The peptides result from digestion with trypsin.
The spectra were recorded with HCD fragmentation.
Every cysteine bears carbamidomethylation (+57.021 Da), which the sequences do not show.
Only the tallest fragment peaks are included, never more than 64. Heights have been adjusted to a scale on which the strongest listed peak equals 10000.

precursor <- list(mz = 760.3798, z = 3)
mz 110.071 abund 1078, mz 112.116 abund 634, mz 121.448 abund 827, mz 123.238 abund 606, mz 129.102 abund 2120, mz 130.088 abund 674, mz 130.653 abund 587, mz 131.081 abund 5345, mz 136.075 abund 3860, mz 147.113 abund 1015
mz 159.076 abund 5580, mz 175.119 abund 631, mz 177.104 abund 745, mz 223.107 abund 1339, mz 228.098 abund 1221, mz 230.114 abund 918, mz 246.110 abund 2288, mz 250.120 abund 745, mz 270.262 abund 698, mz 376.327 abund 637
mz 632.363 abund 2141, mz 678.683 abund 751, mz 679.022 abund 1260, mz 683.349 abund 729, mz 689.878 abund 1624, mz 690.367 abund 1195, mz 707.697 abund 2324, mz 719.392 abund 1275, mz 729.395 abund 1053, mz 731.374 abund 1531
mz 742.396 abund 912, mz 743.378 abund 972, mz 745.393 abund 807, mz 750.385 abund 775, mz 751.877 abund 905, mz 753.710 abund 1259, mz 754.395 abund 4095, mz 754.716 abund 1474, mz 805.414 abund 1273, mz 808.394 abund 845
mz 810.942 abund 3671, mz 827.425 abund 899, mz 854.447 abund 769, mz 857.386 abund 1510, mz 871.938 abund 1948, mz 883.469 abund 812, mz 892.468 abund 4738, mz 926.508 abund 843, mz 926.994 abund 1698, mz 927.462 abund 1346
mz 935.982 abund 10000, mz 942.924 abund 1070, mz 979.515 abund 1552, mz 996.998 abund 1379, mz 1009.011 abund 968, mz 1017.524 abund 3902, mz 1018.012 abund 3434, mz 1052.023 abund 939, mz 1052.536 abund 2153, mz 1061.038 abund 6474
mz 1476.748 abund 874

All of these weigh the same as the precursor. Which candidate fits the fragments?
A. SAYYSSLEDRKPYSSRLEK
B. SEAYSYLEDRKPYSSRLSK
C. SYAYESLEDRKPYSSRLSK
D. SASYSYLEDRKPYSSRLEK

Best fit: D
Matched ions (b and y): 10 for A, 1 for B, 2 for C and 13 for D.

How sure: firm, 99%
Fragment matches:
- y1, 147.113
- y5, 632.363
- y6, 719.392
- y8, 979.515
- y11++, 689.878
- y12++, 754.395
- y13++, 810.942
- y14++, 892.468
- y15++, 935.982
- y16++, 1017.524
- y16+++, 678.683
- y17++, 1061.038
- y18+++, 731.374
- b2, 159.076
- b3, 246.110
- y1-H2O, 129.102
- y1-NH3, 130.088
- y12-H2O++, 745.393
- y14-H2O++, 883.469
- y15-H2O++, 926.994
- y15-NH3++, 927.462
- y16-NH3++, 1009.011
- y17-H2O++, 1052.023
- y17-NH3++, 1052.536
- b3-H2O, 228.098
- a2, 131.081
- precursor-NH3+++, 754.716
- imm Y, 136.075
- y16+++ M+1, 679.022